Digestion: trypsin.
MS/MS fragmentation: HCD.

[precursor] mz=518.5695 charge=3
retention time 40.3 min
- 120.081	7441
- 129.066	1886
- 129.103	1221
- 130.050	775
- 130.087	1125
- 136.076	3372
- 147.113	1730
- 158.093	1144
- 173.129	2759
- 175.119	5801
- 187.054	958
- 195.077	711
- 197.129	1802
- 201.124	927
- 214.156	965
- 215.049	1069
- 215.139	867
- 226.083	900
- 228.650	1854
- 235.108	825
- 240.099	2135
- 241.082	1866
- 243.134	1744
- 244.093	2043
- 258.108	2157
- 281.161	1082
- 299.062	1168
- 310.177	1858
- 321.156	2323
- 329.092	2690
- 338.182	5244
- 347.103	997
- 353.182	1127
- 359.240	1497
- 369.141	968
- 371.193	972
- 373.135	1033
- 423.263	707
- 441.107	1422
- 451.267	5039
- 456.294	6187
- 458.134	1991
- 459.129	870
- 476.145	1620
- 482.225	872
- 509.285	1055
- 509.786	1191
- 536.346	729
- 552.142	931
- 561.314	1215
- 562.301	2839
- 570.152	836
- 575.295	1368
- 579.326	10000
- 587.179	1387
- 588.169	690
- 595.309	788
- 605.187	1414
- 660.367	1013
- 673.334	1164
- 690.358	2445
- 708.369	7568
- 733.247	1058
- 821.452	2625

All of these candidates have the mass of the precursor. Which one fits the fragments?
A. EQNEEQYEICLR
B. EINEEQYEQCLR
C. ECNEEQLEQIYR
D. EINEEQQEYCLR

C
How many b and y ions match? 2 for A, 2 for B, 10 for C and 2 for D.

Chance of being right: 0.99
Fragment assignments: 175.119 (y1) | 338.182 (y2) | 451.267 (y3) | 579.326 (y4) | 708.369 (y5) | 821.452 (y6) | 347.103 (b3) | 476.145 (b4) | 605.187 (b5) | 733.247 (b6) | 158.093 (y1-17) | 321.156 (y2-17) | 561.314 (y4-18) | 562.301 (y4-17) | 690.358 (y5-18) | 215.049 (b2-18) | 329.092 (b3-18) | 458.134 (b4-18) | 587.179 (b5-18) | 215.139 (LE-28 internal) | 226.083 (NE-18 internal) | 240.099 (EQ-18 internal) | 243.134 (LE internal) | 244.093 (NE internal) | 258.108 (EQ internal) | 353.182 (EQL-18 internal) | 371.193 (EQL internal) | 373.135 (NEE internal) | 136.076 (imm(Y))